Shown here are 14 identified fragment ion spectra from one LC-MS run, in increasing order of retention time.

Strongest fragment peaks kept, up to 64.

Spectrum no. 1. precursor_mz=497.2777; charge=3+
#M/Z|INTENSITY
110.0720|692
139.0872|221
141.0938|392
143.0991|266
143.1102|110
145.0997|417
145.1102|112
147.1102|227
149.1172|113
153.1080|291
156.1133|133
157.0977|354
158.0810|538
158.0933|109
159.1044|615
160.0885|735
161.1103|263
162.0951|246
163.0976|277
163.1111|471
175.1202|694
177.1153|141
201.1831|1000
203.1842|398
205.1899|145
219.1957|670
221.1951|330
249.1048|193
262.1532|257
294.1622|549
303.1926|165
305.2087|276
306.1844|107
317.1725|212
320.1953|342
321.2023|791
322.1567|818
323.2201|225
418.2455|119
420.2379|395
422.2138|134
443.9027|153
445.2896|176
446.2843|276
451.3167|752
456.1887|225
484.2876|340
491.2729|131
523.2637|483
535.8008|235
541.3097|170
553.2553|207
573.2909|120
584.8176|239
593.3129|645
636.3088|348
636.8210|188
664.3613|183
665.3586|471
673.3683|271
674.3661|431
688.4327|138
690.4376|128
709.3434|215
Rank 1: [iTRAQ8plex]-DK[iTRAQ8plex]DNSFR
Posterior probability: 90%
Other contenders: n/a
Matched peaks: 158.0933 [y1-NH3]; 175.1202 [y1]; 420.2379 [b1]; 484.2876 [b3 2+]; 491.2729 [p-H2O 3+]; 523.2637 [y4]; 535.8008 [y6 2+]; 541.3097 [b4 2+]; 584.8176 [b5 2+]

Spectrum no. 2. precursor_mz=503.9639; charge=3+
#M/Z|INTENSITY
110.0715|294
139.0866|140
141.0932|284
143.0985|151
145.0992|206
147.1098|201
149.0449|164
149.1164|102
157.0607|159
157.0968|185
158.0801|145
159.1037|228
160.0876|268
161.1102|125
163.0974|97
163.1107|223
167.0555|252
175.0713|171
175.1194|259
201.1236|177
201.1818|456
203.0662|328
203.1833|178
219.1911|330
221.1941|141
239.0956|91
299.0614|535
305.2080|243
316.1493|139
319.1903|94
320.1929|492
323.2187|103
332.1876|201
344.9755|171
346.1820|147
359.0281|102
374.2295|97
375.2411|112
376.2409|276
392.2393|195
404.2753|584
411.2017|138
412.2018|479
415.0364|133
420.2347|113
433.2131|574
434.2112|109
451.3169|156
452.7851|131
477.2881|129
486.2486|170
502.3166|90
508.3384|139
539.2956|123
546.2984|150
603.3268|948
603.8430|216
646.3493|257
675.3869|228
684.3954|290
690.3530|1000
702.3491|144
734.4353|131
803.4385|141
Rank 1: [iTRAQ8plex]-SDRIPEGK[iTRAQ8plex]
Posterior probability: 90%
Other contenders: n/a
Matched peaks: 319.1903 [y3 2+]; 332.1876 [b3 2+]; 392.2393 [b1]; 451.3169 [y1]; 502.3166 [y6 2+]; 508.3384 [y2]; 646.3493 [b3-NH3]; 734.4353 [y4]

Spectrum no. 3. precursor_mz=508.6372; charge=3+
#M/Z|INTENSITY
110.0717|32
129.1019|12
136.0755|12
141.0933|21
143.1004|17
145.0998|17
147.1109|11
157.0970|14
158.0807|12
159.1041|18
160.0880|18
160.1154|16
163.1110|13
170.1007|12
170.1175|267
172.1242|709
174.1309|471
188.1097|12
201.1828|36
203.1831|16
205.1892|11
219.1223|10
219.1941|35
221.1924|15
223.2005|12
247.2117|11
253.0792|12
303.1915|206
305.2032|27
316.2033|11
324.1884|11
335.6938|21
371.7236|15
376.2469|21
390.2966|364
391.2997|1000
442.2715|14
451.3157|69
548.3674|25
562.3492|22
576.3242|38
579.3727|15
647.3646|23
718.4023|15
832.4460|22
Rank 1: [iTRAQ8plex]-AAEAANLQK[iTRAQ8plex]
Posterior probability: 90%
Other contenders: n/a
Matched peaks: 376.2469 [b1]; 451.3157 [y1]; 562.3492 [y2-NH3]; 576.3242 [b3]; 579.3727 [y2]; 647.3646 [b4]; 718.4023 [b5]; 832.4460 [b6]

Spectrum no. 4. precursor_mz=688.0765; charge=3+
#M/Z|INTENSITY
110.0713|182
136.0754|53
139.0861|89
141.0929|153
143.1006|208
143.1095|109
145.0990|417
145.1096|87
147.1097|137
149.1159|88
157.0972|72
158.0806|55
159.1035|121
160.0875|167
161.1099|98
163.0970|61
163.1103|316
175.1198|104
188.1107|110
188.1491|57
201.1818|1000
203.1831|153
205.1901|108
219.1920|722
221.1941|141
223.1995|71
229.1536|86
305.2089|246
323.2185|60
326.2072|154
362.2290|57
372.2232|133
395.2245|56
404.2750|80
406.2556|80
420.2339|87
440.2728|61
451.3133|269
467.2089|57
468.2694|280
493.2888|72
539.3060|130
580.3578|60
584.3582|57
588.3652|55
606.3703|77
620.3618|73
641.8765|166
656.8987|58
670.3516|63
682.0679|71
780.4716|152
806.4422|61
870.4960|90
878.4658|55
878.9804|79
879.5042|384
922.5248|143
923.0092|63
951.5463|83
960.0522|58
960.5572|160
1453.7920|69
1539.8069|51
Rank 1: [iTRAQ8plex]-TSLK[iTRAQ8plex]EDSLEK[iTRAQ8plex]
Posterior probability: 90%
Other contenders: n/a
Matched peaks: 305.2089 [cleaved tag]; 406.2556 [b1]; 451.3133 [y1]; 493.2888 [b2]; 580.3578 [y2]; 584.3582 [b5 2+]; 588.3652 [b3-H2O]; 606.3703 [b3]; 641.8765 [b6 2+]; 682.0679 [p-H2O 3+]; 780.4716 [y4]; 806.4422 [b9 2+]; 878.4658 [y5-NH3]

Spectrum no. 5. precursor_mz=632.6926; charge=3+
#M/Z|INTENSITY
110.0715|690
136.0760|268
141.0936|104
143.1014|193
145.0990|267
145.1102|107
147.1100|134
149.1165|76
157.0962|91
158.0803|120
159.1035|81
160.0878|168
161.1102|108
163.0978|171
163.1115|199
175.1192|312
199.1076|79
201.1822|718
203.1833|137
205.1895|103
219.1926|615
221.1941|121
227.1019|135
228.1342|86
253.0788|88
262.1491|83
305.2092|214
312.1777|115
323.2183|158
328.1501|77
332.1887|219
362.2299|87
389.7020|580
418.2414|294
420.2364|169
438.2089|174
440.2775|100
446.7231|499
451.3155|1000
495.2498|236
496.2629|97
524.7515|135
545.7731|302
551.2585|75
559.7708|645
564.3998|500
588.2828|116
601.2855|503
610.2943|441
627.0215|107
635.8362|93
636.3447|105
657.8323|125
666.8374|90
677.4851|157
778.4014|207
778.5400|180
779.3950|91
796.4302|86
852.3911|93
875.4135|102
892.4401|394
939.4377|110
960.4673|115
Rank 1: [iTRAQ8plex]-RSDDNPETLIK[iTRAQ8plex]
Posterior probability: 99%
Other contenders: n/a
Matched peaks: 199.1076 [int PE-CO]; 227.1019 [int PE]; 305.2092 [cleaved tag]; 328.1501 [int PET]; 332.1887 [b3 2+]; 389.7020 [b4 2+]; 438.2089 [b5-NH3 2+]; 446.7231 [b5 2+]; 451.3155 [y1]; 495.2498 [b6 2+]; 551.2585 [b7-NH3 2+]; 559.7708 [b7 2+]; 564.3998 [y2]; 601.2855 [b8-H2O 2+]; 610.2943 [b8 2+]; 627.0215 [p-NH3 3+]; 657.8323 [b9-H2O 2+]; 666.8374 [b9 2+]; 677.4851 [y3]; 778.4014 [b4]; 875.4135 [b5-NH3]; 892.4401 [b5]

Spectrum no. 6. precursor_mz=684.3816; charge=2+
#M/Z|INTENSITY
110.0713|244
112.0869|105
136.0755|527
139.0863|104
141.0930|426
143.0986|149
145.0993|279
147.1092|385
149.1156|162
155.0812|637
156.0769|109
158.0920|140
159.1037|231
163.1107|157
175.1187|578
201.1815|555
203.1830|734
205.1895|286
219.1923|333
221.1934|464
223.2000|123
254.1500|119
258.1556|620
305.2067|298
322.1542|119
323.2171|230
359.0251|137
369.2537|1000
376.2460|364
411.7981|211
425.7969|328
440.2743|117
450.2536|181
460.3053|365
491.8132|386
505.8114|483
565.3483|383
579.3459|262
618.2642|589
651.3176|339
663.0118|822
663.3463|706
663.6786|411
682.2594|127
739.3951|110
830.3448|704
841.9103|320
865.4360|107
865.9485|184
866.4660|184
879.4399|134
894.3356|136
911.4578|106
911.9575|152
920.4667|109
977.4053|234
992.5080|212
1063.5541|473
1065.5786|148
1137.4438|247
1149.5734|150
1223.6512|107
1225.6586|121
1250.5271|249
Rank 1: [iTRAQ8plex]-ALIDNAYQR
Posterior probability: 90%
Other contenders: n/a
Matched peaks: 112.0869 [immonium R-NH3]; 136.0755 [immonium Y]; 158.0920 [y1-NH3]; 175.1187 [y1]; 376.2460 [b1]; 651.3176 [y5]; 879.4399 [y7]; 992.5080 [y8]; 1065.5786 [b7]

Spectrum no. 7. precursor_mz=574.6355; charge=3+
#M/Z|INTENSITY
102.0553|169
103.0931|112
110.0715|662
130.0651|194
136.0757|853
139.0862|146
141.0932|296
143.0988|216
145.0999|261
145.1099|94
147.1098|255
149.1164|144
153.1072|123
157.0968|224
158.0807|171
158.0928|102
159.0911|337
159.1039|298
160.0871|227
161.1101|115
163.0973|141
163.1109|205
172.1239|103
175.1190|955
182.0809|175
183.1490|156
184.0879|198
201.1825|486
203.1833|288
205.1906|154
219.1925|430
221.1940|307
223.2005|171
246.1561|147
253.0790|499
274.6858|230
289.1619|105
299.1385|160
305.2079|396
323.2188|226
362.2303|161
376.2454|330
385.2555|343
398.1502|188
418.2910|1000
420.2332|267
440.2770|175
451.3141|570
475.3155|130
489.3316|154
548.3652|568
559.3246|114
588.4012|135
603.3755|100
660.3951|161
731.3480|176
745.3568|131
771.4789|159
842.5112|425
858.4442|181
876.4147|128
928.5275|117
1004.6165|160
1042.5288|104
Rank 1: [iTRAQ8plex]-GLQGWSSGNLEGGR
Posterior probability: 90%
Other contenders: n/a
Matched peaks: 102.0553 [immonium E]; 158.0928 [y1-NH3]; 159.0911 [immonium W]; 175.1190 [y1]; 289.1619 [y3]; 362.2303 [b1]; 475.3155 [b2]; 603.3755 [b3]; 660.3951 [b4]; 876.4147 [y9]

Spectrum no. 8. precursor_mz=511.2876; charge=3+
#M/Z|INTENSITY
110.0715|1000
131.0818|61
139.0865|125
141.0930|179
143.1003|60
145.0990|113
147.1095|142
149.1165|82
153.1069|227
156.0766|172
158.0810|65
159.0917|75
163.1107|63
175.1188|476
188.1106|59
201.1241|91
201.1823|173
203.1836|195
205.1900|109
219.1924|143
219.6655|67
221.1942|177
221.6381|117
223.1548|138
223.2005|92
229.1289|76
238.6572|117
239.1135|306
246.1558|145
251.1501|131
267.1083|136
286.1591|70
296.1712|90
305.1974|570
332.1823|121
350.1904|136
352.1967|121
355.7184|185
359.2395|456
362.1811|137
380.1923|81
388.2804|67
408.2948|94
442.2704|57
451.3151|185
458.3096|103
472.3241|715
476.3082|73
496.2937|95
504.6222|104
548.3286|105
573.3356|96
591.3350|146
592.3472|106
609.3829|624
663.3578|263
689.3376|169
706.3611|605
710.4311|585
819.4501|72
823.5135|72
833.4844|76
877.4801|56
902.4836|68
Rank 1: [iTRAQ8plex]-HEQFLDIAVR
Posterior probability: 95%
Other contenders: n/a
Matched peaks: 110.0715 [immonium H]; 175.1188 [y1]; 221.6381 [b1 2+]; 286.1591 [b2 2+]; 350.1904 [b3 2+]; 442.2704 [b1]; 458.3096 [y4]; 573.3356 [y5]; 833.4844 [y7]

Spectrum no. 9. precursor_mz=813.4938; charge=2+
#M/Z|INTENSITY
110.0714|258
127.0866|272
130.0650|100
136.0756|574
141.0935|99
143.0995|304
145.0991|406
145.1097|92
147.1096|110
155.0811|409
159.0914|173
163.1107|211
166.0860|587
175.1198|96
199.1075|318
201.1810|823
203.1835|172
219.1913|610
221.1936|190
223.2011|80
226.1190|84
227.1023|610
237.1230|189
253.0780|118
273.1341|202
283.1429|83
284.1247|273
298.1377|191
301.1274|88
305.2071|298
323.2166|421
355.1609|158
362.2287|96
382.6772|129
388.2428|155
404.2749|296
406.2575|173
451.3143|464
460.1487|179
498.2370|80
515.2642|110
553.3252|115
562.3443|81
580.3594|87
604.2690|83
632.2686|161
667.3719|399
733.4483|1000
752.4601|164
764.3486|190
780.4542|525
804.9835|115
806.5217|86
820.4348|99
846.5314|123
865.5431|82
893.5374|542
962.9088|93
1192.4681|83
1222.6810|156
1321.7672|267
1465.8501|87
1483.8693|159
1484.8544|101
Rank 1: [iTRAQ8plex]-TFNLLPGQK[iTRAQ8plex]
Posterior probability: 99%
Other contenders: n/a
Matched peaks: 406.2575 [b1]; 451.3143 [y1]; 553.3252 [b2]; 562.3443 [y2-NH3]; 667.3719 [b3]; 733.4483 [y4]; 752.4601 [a4]; 780.4542 [b4]; 804.9835 [p-NH3 2+]; 846.5314 [y5]; 865.5431 [a5]; 893.5374 [b5]

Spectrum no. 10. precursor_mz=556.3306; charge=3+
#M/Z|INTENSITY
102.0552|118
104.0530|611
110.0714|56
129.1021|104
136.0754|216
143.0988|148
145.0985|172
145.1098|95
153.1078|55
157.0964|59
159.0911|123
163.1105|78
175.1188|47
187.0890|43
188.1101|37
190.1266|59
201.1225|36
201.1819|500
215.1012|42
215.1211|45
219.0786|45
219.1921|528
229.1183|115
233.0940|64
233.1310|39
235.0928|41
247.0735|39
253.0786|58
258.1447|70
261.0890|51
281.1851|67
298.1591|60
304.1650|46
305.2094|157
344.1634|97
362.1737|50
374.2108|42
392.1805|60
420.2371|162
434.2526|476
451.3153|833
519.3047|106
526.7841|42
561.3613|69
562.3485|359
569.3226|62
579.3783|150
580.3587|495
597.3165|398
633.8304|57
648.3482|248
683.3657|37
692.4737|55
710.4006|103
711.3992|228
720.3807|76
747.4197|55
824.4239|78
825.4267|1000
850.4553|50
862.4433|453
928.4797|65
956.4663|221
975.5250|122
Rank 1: [iTRAQ8plex]-DVEVDLLQK[iTRAQ8plex]
Posterior probability: 99%
Other contenders: n/a
Matched peaks: 102.0552 [immonium E]; 305.2094 [cleaved tag]; 420.2371 [b1]; 451.3153 [y1]; 519.3047 [b2]; 561.3613 [y2-H2O]; 562.3485 [y2-NH3]; 579.3783 [y2]; 648.3482 [b3]; 747.4197 [b4]; 862.4433 [b5]; 975.5250 [b6]
Apparently also in the isolation window: [iTRAQ8plex]-EYLDMMEK[iTRAQ8plex] (3+, m/z 556.29): 580.3587 [y2]; 597.3165 [b2]; 710.4006 [b3]; 711.3992 [y3]; 825.4267 [b4]; 956.4663 [b5]

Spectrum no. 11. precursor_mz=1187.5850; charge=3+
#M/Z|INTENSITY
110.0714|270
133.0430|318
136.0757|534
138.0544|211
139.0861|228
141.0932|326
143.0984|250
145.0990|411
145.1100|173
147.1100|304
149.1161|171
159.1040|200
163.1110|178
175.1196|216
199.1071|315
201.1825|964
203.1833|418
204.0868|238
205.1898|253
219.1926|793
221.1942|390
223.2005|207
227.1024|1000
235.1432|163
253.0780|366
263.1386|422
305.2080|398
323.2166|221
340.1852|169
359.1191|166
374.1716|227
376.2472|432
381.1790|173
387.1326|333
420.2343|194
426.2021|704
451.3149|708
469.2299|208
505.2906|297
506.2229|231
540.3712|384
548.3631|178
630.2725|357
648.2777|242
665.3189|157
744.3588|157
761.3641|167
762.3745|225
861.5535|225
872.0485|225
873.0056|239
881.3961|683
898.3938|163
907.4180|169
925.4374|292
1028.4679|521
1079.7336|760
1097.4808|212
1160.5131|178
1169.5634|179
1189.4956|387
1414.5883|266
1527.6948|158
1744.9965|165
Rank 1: [iTRAQ8plex]-AEC[Carbamidomethyl]TDFC[Carbamidomethyl]PEIEC[Carbamidomethyl]PEFYEPVK[iTRAQ8plex]K[iTRAQ8plex]
Posterior probability: 99%
Other contenders: n/a
Matched peaks: 133.0430 [immonium C(cam)]; 136.0757 [immonium Y]; 340.1852 [int PEI]; 374.1716 [int PEF]; 376.2472 [b1]; 387.1326 [int C[Carbamidomethyl]PE]; 451.3149 [y1]; 469.2299 [int PEIE]; 505.2906 [b2]; 540.3712 [y4 2+]; 665.3189 [b3]; 873.0056 [y9 2+]; 881.3961 [b5]; 1028.4679 [b6]; 1079.7336 [y4]; 1414.5883 [b9]; 1744.9965 [y9]

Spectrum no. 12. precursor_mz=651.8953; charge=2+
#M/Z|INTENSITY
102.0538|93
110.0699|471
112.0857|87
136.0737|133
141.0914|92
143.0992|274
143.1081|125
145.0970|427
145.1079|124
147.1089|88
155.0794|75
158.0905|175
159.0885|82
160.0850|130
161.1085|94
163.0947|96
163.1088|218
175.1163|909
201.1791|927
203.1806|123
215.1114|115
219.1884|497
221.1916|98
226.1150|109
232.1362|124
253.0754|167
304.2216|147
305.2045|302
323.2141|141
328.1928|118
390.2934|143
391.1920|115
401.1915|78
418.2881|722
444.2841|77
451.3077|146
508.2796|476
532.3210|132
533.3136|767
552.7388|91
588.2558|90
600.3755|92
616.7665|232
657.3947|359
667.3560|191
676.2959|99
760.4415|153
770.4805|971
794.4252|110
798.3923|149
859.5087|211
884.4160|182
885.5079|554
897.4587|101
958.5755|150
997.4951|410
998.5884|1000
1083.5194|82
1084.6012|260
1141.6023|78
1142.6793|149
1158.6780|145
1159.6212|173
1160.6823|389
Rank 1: [iTRAQ8plex]-LDIGGVVIGR
Posterior probability: 90%
Other contenders: n/a
Matched peaks: 112.0857 [immonium R-NH3]; 158.0905 [y1-NH3]; 175.1163 [y1]; 215.1114 [y2-NH3]; 232.1362 [y2]; 328.1928 [y3-NH3]; 390.2934 [a1]; 418.2881 [b1]; 444.2841 [y4]; 533.3136 [b2]; 600.3755 [y6]; 657.3947 [y7]; 760.4415 [b5]; 770.4805 [y8]; 859.5087 [b6]; 885.5079 [y9]; 958.5755 [b7]

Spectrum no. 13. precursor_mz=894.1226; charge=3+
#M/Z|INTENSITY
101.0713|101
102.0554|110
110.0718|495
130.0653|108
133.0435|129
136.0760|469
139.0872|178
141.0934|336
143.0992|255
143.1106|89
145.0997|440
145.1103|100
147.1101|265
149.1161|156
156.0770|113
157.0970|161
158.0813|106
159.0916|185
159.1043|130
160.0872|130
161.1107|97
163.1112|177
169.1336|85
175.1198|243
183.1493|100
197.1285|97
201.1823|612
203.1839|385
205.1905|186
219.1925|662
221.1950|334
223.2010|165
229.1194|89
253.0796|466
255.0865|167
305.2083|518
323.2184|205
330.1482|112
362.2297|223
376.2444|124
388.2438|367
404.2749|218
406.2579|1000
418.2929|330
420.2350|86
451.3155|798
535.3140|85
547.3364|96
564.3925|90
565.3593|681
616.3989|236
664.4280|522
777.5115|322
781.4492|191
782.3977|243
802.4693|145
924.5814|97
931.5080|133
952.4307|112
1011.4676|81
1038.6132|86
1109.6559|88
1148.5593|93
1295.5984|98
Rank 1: [iTRAQ8plex]-TPIGEEGC[Carbamidomethyl]M[Oxidation]FEANFLVNK[iTRAQ8plex]
Posterior probability: 99%
Other contenders: n/a
Matched peaks: 102.0554 [immonium E]; 133.0435 [immonium C(cam)]; 406.2579 [b1]; 451.3155 [y1]; 565.3593 [y2]; 616.3989 [b3]; 664.4280 [y3]; 777.5115 [y4]; 802.4693 [b5]; 924.5814 [y5]; 931.5080 [b6]; 1038.6132 [y6]; 1109.6559 [y7]; 1148.5593 [b8]; 1295.5984 [b9]

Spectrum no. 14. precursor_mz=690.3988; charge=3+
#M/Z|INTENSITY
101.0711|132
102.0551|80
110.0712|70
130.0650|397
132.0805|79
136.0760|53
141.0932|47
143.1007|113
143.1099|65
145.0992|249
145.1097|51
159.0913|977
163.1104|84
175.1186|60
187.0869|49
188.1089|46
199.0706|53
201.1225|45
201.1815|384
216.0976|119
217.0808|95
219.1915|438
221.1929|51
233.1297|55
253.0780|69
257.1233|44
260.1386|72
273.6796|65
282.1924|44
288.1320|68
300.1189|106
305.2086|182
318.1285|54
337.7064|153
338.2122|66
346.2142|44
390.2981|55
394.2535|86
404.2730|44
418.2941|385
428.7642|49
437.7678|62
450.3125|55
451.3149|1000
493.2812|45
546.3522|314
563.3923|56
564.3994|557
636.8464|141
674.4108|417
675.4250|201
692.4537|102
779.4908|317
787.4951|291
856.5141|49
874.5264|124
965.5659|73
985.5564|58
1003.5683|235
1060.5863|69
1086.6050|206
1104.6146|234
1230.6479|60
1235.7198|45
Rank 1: [iTRAQ8plex]-LQQLSETWSQLK[iTRAQ8plex]
Posterior probability: 99%
Other contenders: n/a
Matched peaks: 101.0711 [immonium Q]; 102.0551 [immonium E]; 159.0913 [immonium W]; 199.0706 [int SE-H2O]; 201.1225 [int LS]; 216.0976 [int SQ]; 217.0808 [int SE]; 257.1233 [int QQ]; 260.1386 [int TW-CO]; 288.1320 [int TW]; 300.1189 [int SET-H2O]; 305.2086 [cleaved tag]; 318.1285 [int SET]; 390.2981 [a1]; 418.2941 [b1]; 451.3149 [y1]; 546.3522 [b2]; 564.3994 [y2]; 674.4108 [b3]; 675.4250 [y3-NH3]; 692.4537 [y3]; 779.4908 [y4]; 787.4951 [b4]; 856.5141 [b5-H2O]; 874.5264 [b5]; 965.5659 [y5]; 985.5564 [b6-H2O]; 1003.5683 [b6]; 1086.6050 [b7-H2O]; 1104.6146 [b7]

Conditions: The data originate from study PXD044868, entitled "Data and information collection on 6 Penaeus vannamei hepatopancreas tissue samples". Taxon: Penaeus vannamei. Sample conditions: material: hepatopancreas; treatment: white spot syndrome virus infection; time: 12 h post infection. The sample was digested using trypsin. The measurements were made on Q Exactive HF.